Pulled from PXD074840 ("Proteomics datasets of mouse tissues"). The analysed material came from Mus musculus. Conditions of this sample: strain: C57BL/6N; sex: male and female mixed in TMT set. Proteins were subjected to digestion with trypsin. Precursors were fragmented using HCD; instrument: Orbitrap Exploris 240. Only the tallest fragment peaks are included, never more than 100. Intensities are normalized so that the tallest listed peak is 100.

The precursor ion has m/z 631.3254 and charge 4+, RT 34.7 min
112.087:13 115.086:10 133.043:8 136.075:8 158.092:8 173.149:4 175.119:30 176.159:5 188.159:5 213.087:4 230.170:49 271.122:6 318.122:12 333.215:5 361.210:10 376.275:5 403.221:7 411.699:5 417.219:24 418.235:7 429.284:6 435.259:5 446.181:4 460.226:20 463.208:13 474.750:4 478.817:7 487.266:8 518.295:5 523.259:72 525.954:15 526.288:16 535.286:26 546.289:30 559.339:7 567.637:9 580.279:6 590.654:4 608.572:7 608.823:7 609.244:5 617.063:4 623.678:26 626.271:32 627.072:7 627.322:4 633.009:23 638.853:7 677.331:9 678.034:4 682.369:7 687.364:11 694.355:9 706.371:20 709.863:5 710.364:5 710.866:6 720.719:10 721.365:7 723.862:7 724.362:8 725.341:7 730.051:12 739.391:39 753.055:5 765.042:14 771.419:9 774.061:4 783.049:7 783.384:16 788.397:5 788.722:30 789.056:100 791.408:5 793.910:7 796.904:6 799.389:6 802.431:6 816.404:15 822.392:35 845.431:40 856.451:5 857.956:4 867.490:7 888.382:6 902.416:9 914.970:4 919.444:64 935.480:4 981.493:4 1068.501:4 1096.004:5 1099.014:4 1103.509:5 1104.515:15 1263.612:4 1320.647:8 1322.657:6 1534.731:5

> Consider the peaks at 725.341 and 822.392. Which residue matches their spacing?
Gap 97.051: proline (P), residue mass 97.053.

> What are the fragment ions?
112.087 = imm. R-NH3, 133.043 = imm. C(cam), 136.075 = imm. Y, 158.092 = y1-NH3, 175.119 = y1, 213.087 = internal PD, 230.170 = tag ion, 318.122 = y2-NH3, 333.215 = a1, 361.210 = b1, 411.699 = y7++, 417.219 = b5++, 418.235 = b2, 446.181 = y4-NH3, 460.226 = y8++, 463.208 = y4, 518.295 = a3, 523.259 = b7++, 535.286 = b10+++, 546.289 = b3, 559.339 = internal NSK[+229.1629], 567.637 = b11+++, 580.279 = b8++, 609.244 = y5-NH3, 626.271 = y5, 627.072 = precursor-NH3++++, 627.322 = precursor-NH3++++ iso1, 633.009 = b13+++, 638.853 = y9++, 677.331 = b4, 682.369 = y10++, 687.364 = b14+++, 706.371 = b15+++, 721.365 = y17+++, 725.341 = y6, 730.051 = b16+++, 739.391 = y11++, 771.419 = internal PDNSK[+229.1629], 788.397 = y12-NH3++, 793.910 = b10-NH3++, 796.904 = y12++, 802.431 = b10++, 816.404 = b5-NH3, 822.392 = y7, 845.431 = y13++, 902.416 = y8-NH3, 914.970 = y14-NH3++, 919.444 = y8

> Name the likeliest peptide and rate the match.
  [+229.1629]-MGQMRPDNSK[+229.1629]PPVYGAC[+57.0215]R (prob. 99%)

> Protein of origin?
Fumarylacetoacetase (Fah, P35505), residues 177 to 194.

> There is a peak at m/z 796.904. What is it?
Assignment for m/z 796.904: y12++, i.e. the last 12 residues (DNSKPPVYGACR), charge 2+.

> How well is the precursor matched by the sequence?
Calculation gives m/z 631.3262, hence an error of -1.3 ppm.